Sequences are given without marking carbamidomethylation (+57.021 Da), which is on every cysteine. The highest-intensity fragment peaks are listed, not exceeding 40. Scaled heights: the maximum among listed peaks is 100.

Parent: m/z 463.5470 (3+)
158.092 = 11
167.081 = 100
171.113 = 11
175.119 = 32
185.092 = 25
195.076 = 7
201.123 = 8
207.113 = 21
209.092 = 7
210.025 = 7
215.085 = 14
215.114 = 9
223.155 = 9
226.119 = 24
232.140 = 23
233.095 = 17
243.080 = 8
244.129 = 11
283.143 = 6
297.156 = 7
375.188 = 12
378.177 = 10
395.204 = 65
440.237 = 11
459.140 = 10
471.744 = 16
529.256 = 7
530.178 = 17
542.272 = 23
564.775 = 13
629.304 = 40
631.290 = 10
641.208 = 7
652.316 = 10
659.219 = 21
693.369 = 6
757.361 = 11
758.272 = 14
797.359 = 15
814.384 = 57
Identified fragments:
y1 +R: 175.12
y2 +G: 232.14
y3 +Y: 395.20
y4 +F: 542.27
y5 +S: 629.30
y6 +Q: 757.36
y7 +G: 814.38
y8^2 +K: 471.74
y9^2 +D: 529.26
y10^2 +A: 564.78
y1-NH3: 158.09
y2-NH3: 215.11
y3-NH3: 378.18
y7-NH3: 797.36
b2-H2O: 243.08
a2: 233.10
internal DK: 244.13
Candidates, best first:
1) EMADKGQSFYGR, 99%
PTMs: none
Elemental formula: C59H89N17O20S
Theoretical neutral mass: 1387.6190 Da
Matched intensity: 50%
Bonds covered: 10 of 11
Protein: Fatty oxidation complex, alpha subunit (fabJ-1, Q5LPC8)
Position in protein: 713-724
Precursor neutral mass: 1387.619 Da
Residues whose order the peaks leave open: E1-M2

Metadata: Species listed for the study: Alteromonas macleodii and Ruegeria pomeroyi DSS-3. Conditions of this sample: strain: DSS-3; material: cells; medium: glucose + acetate. Digest: trypsin. Run on Orbitrap Fusion.